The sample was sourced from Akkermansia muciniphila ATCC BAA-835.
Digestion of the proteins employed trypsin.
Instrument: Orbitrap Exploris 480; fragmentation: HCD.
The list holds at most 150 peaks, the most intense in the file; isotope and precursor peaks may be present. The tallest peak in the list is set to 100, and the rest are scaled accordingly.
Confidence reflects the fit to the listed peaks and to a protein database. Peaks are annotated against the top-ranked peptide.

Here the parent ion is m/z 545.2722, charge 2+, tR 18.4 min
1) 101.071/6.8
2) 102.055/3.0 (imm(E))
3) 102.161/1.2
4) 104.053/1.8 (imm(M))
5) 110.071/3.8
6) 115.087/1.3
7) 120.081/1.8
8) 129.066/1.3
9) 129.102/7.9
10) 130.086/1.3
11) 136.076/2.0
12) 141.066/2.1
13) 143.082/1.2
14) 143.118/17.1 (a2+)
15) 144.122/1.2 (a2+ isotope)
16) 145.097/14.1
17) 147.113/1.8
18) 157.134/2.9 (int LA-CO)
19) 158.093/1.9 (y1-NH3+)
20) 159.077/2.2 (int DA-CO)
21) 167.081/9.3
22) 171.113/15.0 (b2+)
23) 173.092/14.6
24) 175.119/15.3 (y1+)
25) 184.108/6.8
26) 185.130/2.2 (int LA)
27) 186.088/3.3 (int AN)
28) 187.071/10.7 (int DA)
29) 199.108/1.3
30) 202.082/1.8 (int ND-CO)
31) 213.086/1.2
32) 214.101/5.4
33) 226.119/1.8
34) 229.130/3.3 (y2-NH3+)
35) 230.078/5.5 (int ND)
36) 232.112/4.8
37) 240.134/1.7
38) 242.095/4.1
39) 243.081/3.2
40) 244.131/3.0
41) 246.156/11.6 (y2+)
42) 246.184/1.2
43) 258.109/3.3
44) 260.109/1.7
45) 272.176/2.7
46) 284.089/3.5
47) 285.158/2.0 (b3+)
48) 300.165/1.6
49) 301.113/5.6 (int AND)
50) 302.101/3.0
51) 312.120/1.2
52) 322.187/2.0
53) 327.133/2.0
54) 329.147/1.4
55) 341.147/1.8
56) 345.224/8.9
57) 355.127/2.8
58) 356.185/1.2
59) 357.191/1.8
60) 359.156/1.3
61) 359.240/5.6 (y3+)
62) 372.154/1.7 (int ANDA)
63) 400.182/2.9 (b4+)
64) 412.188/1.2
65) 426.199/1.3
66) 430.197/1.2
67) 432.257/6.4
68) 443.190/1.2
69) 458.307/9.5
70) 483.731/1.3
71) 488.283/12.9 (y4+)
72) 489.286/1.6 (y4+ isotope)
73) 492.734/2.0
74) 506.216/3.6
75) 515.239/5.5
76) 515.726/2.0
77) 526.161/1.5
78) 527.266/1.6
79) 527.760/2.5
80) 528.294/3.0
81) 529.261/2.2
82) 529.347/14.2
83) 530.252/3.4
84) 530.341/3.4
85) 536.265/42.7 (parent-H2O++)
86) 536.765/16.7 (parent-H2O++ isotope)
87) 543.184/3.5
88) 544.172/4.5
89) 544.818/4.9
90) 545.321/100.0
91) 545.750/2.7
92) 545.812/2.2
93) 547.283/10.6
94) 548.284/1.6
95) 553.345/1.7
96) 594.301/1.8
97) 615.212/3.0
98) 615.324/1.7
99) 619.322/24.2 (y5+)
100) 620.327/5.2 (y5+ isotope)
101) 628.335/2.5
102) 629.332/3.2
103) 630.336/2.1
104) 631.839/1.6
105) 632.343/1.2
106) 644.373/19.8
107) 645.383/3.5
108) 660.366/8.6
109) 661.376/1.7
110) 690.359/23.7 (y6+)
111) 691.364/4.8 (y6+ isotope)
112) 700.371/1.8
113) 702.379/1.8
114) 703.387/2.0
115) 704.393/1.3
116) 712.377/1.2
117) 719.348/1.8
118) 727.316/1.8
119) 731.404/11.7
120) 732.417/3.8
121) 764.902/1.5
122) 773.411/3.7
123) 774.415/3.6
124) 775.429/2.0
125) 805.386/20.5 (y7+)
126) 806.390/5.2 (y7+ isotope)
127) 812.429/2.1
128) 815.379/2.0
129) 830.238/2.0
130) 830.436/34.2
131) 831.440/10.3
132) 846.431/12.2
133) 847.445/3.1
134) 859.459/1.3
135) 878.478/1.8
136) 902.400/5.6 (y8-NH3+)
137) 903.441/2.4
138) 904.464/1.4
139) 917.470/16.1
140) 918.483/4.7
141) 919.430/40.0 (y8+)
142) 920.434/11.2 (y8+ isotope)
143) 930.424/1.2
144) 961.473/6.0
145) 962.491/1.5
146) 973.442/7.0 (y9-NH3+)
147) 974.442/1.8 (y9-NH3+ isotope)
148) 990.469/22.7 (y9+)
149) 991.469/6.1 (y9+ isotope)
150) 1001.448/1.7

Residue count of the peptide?
Number of residues: 10.

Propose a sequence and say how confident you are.
VANDAMELAR, probability 99%
Probably co-isolated: TAADAIDSAVR, 2+, precursor 545.28. Ions: b2+ 173.09, b3+ 244.13, y3+ 345.22, b4+ 359.16, y4+ 432.26, y5+ 547.28, y6+ 660.37, y7+ 731.40, y8+ 846.43, y9+ 917.47